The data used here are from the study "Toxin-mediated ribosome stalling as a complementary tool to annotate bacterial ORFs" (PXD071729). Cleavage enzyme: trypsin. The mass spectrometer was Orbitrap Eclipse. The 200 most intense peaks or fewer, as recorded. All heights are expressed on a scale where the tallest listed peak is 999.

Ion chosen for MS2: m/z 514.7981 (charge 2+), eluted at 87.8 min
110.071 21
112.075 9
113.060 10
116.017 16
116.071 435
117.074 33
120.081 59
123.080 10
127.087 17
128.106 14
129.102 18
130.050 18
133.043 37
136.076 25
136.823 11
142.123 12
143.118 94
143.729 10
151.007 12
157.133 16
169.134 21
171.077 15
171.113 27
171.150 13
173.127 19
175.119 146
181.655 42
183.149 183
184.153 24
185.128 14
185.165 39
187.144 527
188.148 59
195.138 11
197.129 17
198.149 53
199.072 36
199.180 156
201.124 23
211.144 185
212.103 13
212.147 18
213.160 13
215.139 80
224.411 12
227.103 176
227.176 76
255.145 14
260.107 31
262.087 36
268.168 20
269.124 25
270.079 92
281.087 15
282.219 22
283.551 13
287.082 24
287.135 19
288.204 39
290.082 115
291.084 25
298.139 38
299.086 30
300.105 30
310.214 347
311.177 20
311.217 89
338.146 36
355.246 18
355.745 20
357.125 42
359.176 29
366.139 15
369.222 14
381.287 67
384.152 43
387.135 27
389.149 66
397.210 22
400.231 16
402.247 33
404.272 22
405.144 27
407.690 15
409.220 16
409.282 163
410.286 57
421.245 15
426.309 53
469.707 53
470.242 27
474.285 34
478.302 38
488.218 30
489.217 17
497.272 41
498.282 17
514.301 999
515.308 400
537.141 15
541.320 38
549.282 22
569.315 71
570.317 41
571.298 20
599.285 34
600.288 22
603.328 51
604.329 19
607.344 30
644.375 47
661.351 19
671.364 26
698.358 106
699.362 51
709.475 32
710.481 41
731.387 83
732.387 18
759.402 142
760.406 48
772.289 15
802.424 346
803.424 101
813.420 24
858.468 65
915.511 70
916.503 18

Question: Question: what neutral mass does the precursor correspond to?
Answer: From (m/z − 1.00728) × 2 we get 1027.582 Da.

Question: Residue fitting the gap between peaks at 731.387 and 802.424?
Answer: Observed difference: 71.037. Matching residue: alanine (A). Residue mass: 71.037.

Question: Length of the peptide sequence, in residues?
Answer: 8 residues.

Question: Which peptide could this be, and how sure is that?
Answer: LLAQEWLR (almost certain, 99%)

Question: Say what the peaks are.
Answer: 802.424 [y6] | 199.180 [a2] | 175.119 [y1] | 803.424 [y6 13C] | 731.387 [y5] | 227.176 [b2] | 915.511 [y7] | 603.328 [y4] | 288.204 [y2] | 474.285 [y3] | 604.329 [y4 13C] | 732.387 [y5 13C]

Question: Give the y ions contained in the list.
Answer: y1, y2, y3, y4, y5, y6 and y7.

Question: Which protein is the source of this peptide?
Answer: Galactofuranosyltransferase GlfT1 (glfT1, P9WMX3), residues 260 to 267.

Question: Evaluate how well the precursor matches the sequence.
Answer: Calculated m/z: 514.7980; error: +0.2 ppm.

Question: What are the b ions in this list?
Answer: b2.